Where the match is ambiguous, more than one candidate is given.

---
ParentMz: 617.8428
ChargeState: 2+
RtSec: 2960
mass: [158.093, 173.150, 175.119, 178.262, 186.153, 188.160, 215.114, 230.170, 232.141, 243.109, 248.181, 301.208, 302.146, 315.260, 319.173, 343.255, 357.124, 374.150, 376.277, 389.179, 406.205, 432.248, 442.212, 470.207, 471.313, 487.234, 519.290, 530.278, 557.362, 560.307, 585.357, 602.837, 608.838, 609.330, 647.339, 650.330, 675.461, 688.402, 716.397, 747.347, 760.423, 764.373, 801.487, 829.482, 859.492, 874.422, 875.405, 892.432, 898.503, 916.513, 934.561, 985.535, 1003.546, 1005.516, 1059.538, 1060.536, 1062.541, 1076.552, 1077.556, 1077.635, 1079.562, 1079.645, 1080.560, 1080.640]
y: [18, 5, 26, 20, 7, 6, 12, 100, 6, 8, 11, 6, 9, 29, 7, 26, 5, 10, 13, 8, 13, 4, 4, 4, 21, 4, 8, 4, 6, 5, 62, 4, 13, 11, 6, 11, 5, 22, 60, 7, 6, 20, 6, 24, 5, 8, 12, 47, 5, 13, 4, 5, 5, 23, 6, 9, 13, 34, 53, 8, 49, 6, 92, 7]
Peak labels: 175.119 = y1+; 232.141 = y2+; 319.173 = y3+; 406.205 = y4+; 519.290 = y5+; 650.330 = y6+; 764.373 = y7+; 892.432 = y8+; 343.255 = b1+; 471.313 = b2+; 585.357 = b3+; 716.397 = b4+; 829.482 = b5+; 916.513 = b6+; 1003.546 = b7+; 158.093 = y1-NH3+; 215.114 = y2-NH3+; 302.146 = y3-NH3+; 389.179 = y4-NH3+; 747.347 = y7-NH3+; 874.422 = y8-H2O+; 875.405 = y8-NH3+; 898.503 = b6-H2O+; 985.535 = b7-H2O+; 315.260 = a1+; 557.362 = a3+; 688.402 = a4+; 801.487 = a5+; 608.838 = parent-H2O++; 609.330 = parent-NH3++; 243.109 = QN internal; 374.150 = QNM internal; 487.234 = QNMI internal; 230.170 = tag ion
Best hit: (+229.16)-IQNMISSGR (prob. 0.99)
Mods: a TMT 6/10/11-plex tag on the N-terminus
Elemental formula: C48[13C]4H92N15[15N]O16S
Calculated monoisotopic mass: 1233.6702 Da
Precursor mass error: +0.6 ppm
Share of listed intensity explained: 60%
Organism: Cricetulus griseus
Residues the ladder does not order: none

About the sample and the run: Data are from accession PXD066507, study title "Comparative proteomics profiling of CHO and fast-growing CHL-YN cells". Species of origin: Cricetulus griseus. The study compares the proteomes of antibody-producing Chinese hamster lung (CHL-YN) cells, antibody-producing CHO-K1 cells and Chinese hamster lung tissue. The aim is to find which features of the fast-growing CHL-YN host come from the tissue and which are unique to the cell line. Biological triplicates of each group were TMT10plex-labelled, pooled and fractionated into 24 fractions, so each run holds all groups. Proteins were subjected to digestion with trypsin. MS/MS on Orbitrap Fusion Lumos, fragmentation by HCD.